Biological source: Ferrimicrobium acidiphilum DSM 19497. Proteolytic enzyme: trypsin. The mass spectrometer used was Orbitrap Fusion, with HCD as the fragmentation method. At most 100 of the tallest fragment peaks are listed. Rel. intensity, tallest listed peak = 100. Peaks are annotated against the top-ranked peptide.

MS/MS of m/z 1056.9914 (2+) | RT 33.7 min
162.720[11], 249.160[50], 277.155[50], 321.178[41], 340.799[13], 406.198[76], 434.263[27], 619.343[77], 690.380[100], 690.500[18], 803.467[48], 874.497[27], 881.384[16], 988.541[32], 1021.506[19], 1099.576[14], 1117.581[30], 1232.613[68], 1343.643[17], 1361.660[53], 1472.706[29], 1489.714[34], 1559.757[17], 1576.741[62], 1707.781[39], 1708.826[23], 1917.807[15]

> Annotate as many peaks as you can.
690.380 y7, 619.343 y6, 406.198 b3, 1232.613 y12, 1576.741 y15, 1361.660 y13, 277.155 b2, 249.160 a2, 803.467 y8, 321.178 y3, 1707.781 y16, 1489.714 y14, 988.541 y10, 1117.581 y11, 1472.706 y14-17, 874.497 y9, 434.263 y4, 1343.643 y13-18, 881.384 b7, 1099.576 y11-18

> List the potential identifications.
YLEMSQQ[Deamidated]DENALAGQLSSK - high, 95%

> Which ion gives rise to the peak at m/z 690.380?
m/z 690.380 is assigned as y7, that is, the last 7 residues (AGQLSSK), charge 1+.

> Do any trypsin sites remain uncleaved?
It has none.

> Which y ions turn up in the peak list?
y3, y4, y6, y7, y8, y9, y10, y11, y12, y13, y14, y15 and y16.